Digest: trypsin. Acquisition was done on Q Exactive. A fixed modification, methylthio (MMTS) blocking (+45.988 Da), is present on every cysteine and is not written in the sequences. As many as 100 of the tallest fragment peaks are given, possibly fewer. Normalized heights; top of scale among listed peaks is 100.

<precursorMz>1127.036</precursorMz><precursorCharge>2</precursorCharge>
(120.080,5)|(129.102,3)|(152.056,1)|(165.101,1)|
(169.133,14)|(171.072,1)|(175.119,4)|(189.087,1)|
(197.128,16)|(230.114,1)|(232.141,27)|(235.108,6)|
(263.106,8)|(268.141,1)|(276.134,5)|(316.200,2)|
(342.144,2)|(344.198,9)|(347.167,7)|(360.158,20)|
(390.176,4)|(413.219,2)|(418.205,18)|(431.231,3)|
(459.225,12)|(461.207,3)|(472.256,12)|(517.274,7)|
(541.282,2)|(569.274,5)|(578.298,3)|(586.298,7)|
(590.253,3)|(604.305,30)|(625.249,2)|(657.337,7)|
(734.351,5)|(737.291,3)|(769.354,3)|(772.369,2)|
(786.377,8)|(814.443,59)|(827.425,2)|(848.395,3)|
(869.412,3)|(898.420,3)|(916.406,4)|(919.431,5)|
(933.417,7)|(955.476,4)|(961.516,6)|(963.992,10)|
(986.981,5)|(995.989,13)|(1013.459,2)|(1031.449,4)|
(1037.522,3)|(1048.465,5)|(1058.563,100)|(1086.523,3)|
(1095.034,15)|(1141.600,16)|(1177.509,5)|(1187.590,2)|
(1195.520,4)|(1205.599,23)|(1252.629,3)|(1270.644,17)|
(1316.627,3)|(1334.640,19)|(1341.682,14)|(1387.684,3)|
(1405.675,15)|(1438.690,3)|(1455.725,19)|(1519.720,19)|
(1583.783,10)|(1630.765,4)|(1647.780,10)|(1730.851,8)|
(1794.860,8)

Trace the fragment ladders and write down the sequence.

At charge 2+, a precursor m/z of 1127.036 gives a neutral mass of 2252.057 Da.

y series, reading in from the C-terminus, initial value water plus a proton (19.018):
y1 175.119: +156.101 = R
y2 232.141: +57.022 = G
y3 347.167: +115.026 = D
y4 418.205: +71.038 = A
y5 517.274: +99.069 = V
y6 604.305: +87.031 = S
y8 814.443: +210.138 = a gap (could be L/I + P, in either order)
y9 961.516: +147.073 = F
y10 1058.563: +97.047 = P
y11 1205.599: +147.036 = M(+15.99)
y12 1334.640: +129.041 = E
y13 1405.675: +71.035 = A
y14 1519.720: +114.045 = N
y15 1647.780: +128.060 = Q
y16 1794.860: +147.080 = F
MH+ - last y ion: 458.20 = a stretch that the mass alone does not identify

Stepping through the b ions from the N-terminus, beginning from a proton (1.007):
b ion 360.158: +359.151 = a stretch that the mass alone does not identify
b ion 459.225: +99.067 = V
b ion 734.351: +275.126 = a gap (could be F + Q, or K + M(+15.99), in either order)
b ion 848.395: +114.044 = N
b ion 919.431: +71.036 = A
b ion 1048.465: +129.034 = E
b ion 1195.520: +147.055 = M(+15.99)

What the steps support is [359.151 Da]VFQNAEM[+15.9949]PF[210.138 Da]SVADGR; they leave the rest open.

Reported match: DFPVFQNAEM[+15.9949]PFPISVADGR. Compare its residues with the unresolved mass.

DFP accounts for the 359.151 gap (calc. 359.148).
PI accounts for the 210.138 gap (calc. 210.137).
The whole peptide comes to 2252.057 Da, against 2252.057 measured.

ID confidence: confident
Fragment ions: 120.080: imm F | 169.133: internal-PV-CO | 175.119: y1 | 197.128: internal-PV | 232.141: y2 | 235.108: a2 | 276.134: internal-FQ | 342.144: b3-H2O | 344.198: internal-FPV | 347.167: y3 | 360.158: b3 | 390.176: internal-FQN | 418.205: y4 | 431.231: a4 | 459.225: b4 | 472.256: internal-PVFQ | 517.274: y5 | 586.298: y6-H2O | 604.305: y6 | 657.337: internal-PVFQNA | 734.351: b6 | 814.443: y8 | 848.395: b7 | 919.431: b8 | 961.516: y9 | 963.992: y18-CH4SO^2 | 986.981: y18-H2O^2 | 995.989: y18^2 | 1031.449: b9-NH3 | 1048.465: b9 | 1058.563: y10 | 1095.034: p-CH4SO^2 | 1141.600: y11-CH4SO | 1177.509: b10-H2O | 1187.590: y11-H2O | 1195.520: b10 | 1205.599: y11 | 1270.644: y12-CH4SO | 1316.627: y12-H2O | 1334.640: y12 | 1341.682: y13-CH4SO | 1405.675: y13 | 1455.725: y14-CH4SO | 1519.720: y14 | 1583.783: y15-CH4SO | 1630.765: y15-NH3 | 1647.780: y15 | 1730.851: y16-CH4SO | 1794.860: y16